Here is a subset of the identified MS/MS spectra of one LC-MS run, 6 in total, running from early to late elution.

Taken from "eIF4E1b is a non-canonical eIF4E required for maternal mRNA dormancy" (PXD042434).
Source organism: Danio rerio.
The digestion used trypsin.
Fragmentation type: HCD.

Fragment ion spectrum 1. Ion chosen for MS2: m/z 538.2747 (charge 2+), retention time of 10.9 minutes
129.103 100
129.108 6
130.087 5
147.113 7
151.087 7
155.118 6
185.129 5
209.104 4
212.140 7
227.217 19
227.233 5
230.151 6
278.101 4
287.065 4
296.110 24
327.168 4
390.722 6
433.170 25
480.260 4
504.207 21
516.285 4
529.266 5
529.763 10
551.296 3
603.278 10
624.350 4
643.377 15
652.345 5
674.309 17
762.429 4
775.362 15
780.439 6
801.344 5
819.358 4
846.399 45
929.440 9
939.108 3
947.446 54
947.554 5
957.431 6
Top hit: KTATAVAHC[+45.9877]K, very likely, 90%
From protein: Small ribosomal subunit protein uS9 (rps16, Q1LWH1)
Position in protein: 17-26
What each peak is: {"129.103": "y1-H2O", "130.087": "y1-NH3", "147.113": "y1", "209.104": "int. AH", "212.140": "b2-H2O", "230.151": "b2", "278.101": "y2-H2O", "287.065": "int. HC[+45.9877]", "296.110": "y2", "390.722": "b8^2", "433.170": "y3", "504.207": "y4", "529.266": "p-H2O^2", "529.763": "p-NH3^2", "603.278": "y5", "643.377": "b7", "674.309": "y6", "762.429": "b8-H2O", "775.362": "y7", "780.439": "b8", "846.399": "y8", "929.440": "b9", "947.446": "y9"}

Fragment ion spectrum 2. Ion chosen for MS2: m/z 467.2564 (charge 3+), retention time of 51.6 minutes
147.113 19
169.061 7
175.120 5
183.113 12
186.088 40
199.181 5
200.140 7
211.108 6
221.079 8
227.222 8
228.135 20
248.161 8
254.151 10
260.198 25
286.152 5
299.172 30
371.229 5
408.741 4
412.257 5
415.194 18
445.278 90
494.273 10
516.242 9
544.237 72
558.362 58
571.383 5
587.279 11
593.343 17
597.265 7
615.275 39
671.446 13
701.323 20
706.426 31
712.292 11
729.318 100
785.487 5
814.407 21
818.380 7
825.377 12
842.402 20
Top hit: REEEANLLGQIK, near certain, 99%
Monoisotopic mass: 1398.7467 Da
From protein: Sodium/potassium-transporting ATPase subunit beta (atp1b1a, Q6NYH5)
Position in protein: 220-231
What each peak is: {"147.113": "y1", "186.088": "int. AN", "200.140": "int. NL-CO", "228.135": "int. NL", "260.198": "y2", "286.152": "b2", "299.172": "int. ANL", "371.229": "y3-NH3", "412.257": "int. ANLL", "415.194": "b3", "445.278": "y4", "516.242": "a4", "544.237": "b4", "558.362": "y5", "587.279": "a5", "597.265": "b5-H2O", "615.275": "b5", "671.446": "y6", "701.323": "a6", "712.292": "b6-NH3", "729.318": "b6", "785.487": "y7", "814.407": "a7", "825.377": "b7-NH3", "842.402": "b7"}

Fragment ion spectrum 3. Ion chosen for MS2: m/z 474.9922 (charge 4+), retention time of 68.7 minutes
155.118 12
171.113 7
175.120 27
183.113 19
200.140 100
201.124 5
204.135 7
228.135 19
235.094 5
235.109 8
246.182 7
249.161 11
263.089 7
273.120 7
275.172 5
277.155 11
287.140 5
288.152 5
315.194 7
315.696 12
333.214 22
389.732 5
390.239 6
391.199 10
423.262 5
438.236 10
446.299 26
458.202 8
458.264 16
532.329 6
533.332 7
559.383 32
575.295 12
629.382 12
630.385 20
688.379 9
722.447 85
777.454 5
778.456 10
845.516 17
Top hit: KLKDEADFC[+45.9877]IIHYAGK, very likely, 90%
From protein: Myosin-9 isoform X1 (myh9b, A0AC58J082)
Position in protein: 566-581
What each peak is: {"204.135": "y2", "275.172": "y3", "288.152": "y5^2", "438.236": "y4", "575.295": "y5", "688.379": "y6"}
Looks chimeric with: NLYIISVK, 2+, precursor 475.29. Ions: b2 228.135, y2 246.182, y3 333.214, b3 391.199, y4 446.299, y5 559.383, y6 722.447

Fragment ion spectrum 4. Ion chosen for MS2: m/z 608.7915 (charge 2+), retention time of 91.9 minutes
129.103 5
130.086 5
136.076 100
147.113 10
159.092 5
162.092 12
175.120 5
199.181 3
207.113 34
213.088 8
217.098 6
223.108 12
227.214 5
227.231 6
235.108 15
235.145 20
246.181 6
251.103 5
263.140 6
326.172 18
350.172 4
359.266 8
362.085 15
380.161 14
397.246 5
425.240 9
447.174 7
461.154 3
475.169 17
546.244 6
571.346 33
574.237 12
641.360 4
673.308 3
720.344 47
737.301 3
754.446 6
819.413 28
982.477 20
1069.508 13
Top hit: FSYVC[+45.9877]PDLVK, very likely, 90%
From protein: Actin-related protein 3 (actr3, Q6PUQ3)
Position in protein: 231-240
What each peak is: {"129.103": "y1-H2O", "130.086": "y1-NH3", "136.076": "imm Y", "147.113": "y1", "207.113": "a2", "213.088": "int. PD", "217.098": "b2-H2O", "223.108": "int. SY-CO", "235.108": "b2", "235.145": "int. YV-CO", "246.181": "y2", "251.103": "int. SY", "263.140": "int. YV", "326.172": "int. PDL", "350.172": "int. SYV", "359.266": "y3", "362.085": "int. C[+45.9877]PD", "380.161": "b3-H2O", "425.240": "int. PDLV", "461.154": "int. VC[+45.9877]PD", "475.169": "int. C[+45.9877]PDL", "571.346": "y5", "720.344": "y6", "819.413": "y7", "982.477": "y8", "1069.508": "y9"}

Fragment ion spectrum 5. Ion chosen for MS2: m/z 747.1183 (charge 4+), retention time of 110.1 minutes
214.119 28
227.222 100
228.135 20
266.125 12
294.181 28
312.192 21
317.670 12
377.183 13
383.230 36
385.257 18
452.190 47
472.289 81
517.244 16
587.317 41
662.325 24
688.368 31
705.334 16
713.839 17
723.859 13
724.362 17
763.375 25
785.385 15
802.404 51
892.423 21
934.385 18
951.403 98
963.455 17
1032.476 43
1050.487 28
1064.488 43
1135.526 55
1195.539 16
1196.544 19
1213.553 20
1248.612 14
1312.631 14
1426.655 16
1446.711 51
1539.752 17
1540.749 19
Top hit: ADHQPLTEASYVNIPTIALC[+45.9877]NTDSPLR, very likely, 90%
From protein: Small ribosomal subunit protein uS2 (rpsa, Q803F6)
Position in protein: 129-155
What each peak is: {"214.119": "int. VN", "228.135": "y4-NH3^2", "266.125": "int. HQ", "294.181": "int. PLT-H2O", "312.192": "int. PLT", "377.183": "int. YVN", "383.230": "int. PTIA", "385.257": "y3", "452.190": "b4", "472.289": "y4", "587.317": "y5", "662.325": "b6", "688.368": "y6", "713.839": "b13^2", "723.859": "y13^2", "724.362": "y13^2 13C", "763.375": "b7", "785.385": "y7-NH3", "802.404": "y7", "892.423": "b8", "934.385": "y8-NH3", "951.403": "y8", "963.455": "b9", "1032.476": "b10-H2O", "1050.487": "b10", "1064.488": "y9", "1135.526": "y10", "1195.539": "b11-H2O", "1196.544": "b11-H2O 13C", "1213.553": "b11", "1248.612": "y11", "1312.631": "b12", "1426.655": "b13", "1446.711": "y13", "1539.752": "b14", "1540.749": "b14 13C"}

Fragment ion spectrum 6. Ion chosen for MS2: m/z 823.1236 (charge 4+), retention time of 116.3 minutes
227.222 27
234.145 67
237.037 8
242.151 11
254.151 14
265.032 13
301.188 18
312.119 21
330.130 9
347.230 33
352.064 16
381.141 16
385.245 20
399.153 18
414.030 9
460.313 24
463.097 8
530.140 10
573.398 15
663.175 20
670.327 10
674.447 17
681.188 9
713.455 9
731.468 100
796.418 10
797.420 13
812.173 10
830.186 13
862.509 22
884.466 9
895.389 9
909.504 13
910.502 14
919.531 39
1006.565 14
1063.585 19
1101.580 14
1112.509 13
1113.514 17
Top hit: EAESC[+45.9877]DC[+45.9877]LQGFQLTHSLGGGTGSGMGTLLISK, very likely, 90%
What each peak is: {"234.145": "y2", "237.037": "int. SC[+45.9877]", "242.151": "int. LQ", "265.032": "int. C[+45.9877]D", "312.119": "b3-H2O", "330.130": "b3", "347.230": "y3", "352.064": "int. SC[+45.9877]D", "385.245": "int. GTLL", "399.153": "b4-H2O", "414.030": "int. C[+45.9877]DC[+45.9877]", "460.313": "y4", "573.398": "y5", "663.175": "b6-H2O", "674.447": "y6", "681.188": "b6", "713.455": "y7-H2O", "731.468": "y7", "812.173": "b7-H2O", "830.186": "b7", "862.509": "y8", "919.531": "y9", "1006.565": "y10", "1063.585": "y11"}